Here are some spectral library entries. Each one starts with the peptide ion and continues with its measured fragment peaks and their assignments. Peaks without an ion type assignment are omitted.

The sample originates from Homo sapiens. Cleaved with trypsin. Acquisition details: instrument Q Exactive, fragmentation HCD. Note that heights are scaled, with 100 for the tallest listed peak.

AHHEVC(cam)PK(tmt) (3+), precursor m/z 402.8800
133.043(37) imm. C(cam)
209.104(12) b2
229.119(3) int EV
230.170(40) intact tag
237.168(16) y2^2
238.106(5) b4^2
239.113(5) int HE-CO
249.098(5) int HE-H2O
267.109(26) int HE
275.125(5) int HH
287.640(5) b5^2
328.151(22) b3-H2O
346.163(23) b3
348.167(16) int HEV-H2O
366.178(9) int HEV
376.275(73) y1
473.328(100) y2
475.205(35) b4
574.274(11) b5
Match probability: 99%

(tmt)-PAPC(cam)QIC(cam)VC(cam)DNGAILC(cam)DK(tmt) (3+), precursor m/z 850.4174
133.043(19) imm. C(cam)
230.170(57) intact tag
276.064(10) int C(cam)D
287.098(9) int DNG
370.264(13) a2
376.275(72) y1
386.148(12) int PC(cam)Q
390.108(9) int C(cam)DN
398.260(80) b2
447.129(17) int C(cam)DNG
491.302(40) y2
651.333(86) y3
655.342(21) b4
755.408(14) a5
764.417(100) y4
783.401(79) b5
868.492(20) a6
877.500(41) y5
896.485(60) b6
1005.558(12) y7
1028.517(10) a7
1056.515(46) b7
1119.610(8) y8
1127.591(12) a8
1155.584(31) b8
1315.619(8) b9
Match probability: 99%

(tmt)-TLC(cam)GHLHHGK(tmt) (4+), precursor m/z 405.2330
167.093(6) int GH-CO
195.088(15) int GH
230.170(94) intact tag
251.150(17) int HL
285.681(32) y3^2
303.223(13) a1
308.172(5) int GHL
331.218(36) b1
376.275(58) y1
433.297(100) y2
444.302(34) b2
570.356(33) y3
604.333(12) b3
661.352(23) b4
707.413(10) y4
770.417(6) a5
798.412(12) b5
Match probability: 99%

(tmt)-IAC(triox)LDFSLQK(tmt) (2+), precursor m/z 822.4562
120.081(4) imm. F
230.170(82) intact tag
315.260(31) a1
343.254(64) b1
376.276(56) y1
386.297(12) a2
414.292(100) b2
486.326(4) y2-H2O
487.308(9) y2-NH3
504.335(38) y2
565.286(19) b3
617.419(24) y3
678.371(3) b4
704.451(39) y4
793.397(3) b5
851.519(37) y5
948.536(5) y6-H2O
949.521(4) y6-NH3
966.547(56) y6
1061.623(3) y7-H2O
1079.630(31) y7
Match probability: 90%

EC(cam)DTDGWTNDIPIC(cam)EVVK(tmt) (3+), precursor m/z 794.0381
133.043(8) imm. C(cam)
159.092(16) imm. W
183.149(58) int IP-CO
199.072(7) int DT-H2O
211.145(23) int IP
216.098(7) int TN
217.082(7) int DT
230.078(8) int ND
230.170(37) intact tag
262.086(11) a2
272.070(14) b2-H2O
290.081(33) b2
331.125(18) int TND
371.175(20) int PIC(cam)
376.276(85) y1
387.098(10) b3-H2O
389.151(16) int C(cam)EV
475.345(100) y2
488.146(10) b4-H2O
500.218(19) int PIC(cam)E
574.414(42) y3
599.287(9) int PIC(cam)EV
660.195(8) b6-H2O
685.445(7) y4-H2O
703.456(29) y4
863.488(49) y5
864.283(8) b7
976.572(6) y6
1073.624(34) y7
Match probability: 99%

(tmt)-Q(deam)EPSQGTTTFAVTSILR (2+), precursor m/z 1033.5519
120.081(11) imm. F
175.119(34) y1
230.170(72) intact tag
271.176(10) y2-NH3
288.203(10) y2
331.218(28) a1
359.213(59) b1
460.261(47) a2
488.256(100) b2
585.307(11) b3
589.367(13) y5
800.399(15) b5
906.545(10) y8
958.468(13) b7
1024.546(10) precursor-H2O^2
1108.637(15) y10
1266.706(22) y12
1394.758(11) y13
1578.849(89) y15
1707.883(21) y16
Match probability: 99%